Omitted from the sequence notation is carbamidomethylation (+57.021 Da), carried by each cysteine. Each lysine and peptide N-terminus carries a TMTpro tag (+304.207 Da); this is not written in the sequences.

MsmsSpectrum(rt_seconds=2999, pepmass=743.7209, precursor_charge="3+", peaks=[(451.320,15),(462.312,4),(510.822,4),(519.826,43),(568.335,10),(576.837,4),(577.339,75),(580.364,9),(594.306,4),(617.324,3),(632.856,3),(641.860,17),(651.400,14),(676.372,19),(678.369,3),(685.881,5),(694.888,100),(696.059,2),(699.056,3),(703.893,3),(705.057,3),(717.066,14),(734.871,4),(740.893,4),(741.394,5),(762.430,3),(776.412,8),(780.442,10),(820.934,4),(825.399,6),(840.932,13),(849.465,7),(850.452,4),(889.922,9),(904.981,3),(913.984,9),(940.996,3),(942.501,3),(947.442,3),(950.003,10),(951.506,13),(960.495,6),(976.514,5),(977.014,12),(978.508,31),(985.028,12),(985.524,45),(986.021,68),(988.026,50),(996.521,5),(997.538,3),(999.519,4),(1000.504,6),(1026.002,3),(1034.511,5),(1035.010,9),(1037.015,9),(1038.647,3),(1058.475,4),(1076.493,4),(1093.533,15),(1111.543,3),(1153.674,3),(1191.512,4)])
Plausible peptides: {"SVKDDES(+79.97)EAEK": "99%"}
Mods: phosphorylation on S7
Elemental formula: C73[13C]21H157N16[15N]6O36P
Intensity explained: 44%
Backbone bonds with an ion: 8 of 10
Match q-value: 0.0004
Protein match: RNA-binding protein musashi, putative (PF3D7_0916700, Q8I2Y5)
Protein's organism: Plasmodium falciparum
Precursor neutral mass: 2228.141 Da
Peak identities: y1 at 451.320, y2 at 580.364, y3 at 651.400, y4 at 780.442, y5 at 947.442, y6 at 1076.493, y7 at 1191.512, b3^2+ at 462.312, b4 at 1038.647, b4^2+ at 519.826, b5 at 1153.674, b5^2+ at 577.339, b6^2+ at 641.860, b9^2+ at 825.399, b10^2+ at 889.922, y4-18 at 762.430, y5-98 at 849.465, y6-98 at 978.508, y6-18 at 1058.475, y7-98 at 1093.533, y9-98^2+ at 820.934, b4-18^2+ at 510.822, b5-18^2+ at 568.335, b6-18^2+ at 632.856, b7-98^2+ at 676.372, b8-98^2+ at 740.893, b9-98^2+ at 776.412, b10-98^2+ at 840.932, b8-98^2+ iso1 at 741.394

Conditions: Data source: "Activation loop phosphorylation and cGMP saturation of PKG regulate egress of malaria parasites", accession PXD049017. The sample derives from Plasmodium falciparum 3D7. Conditions of this sample: strain: 3D7; material: schizonts; treatment: compound 2 for 2 h then washout for 15 min; extract: phosphopeptides (SMOAC TiO2 and Fe-NTA), high pH reversed-phase fraction; tmt mix: PKG-GFP control, pkg T695A and pkg T695E lines (rapamycin treated), 3 biological x 2 technical replicates; fraction: 4. Proteolysis was carried out with trypsin. The instrument was Orbitrap Eclipse, and the fragmentation method was CID.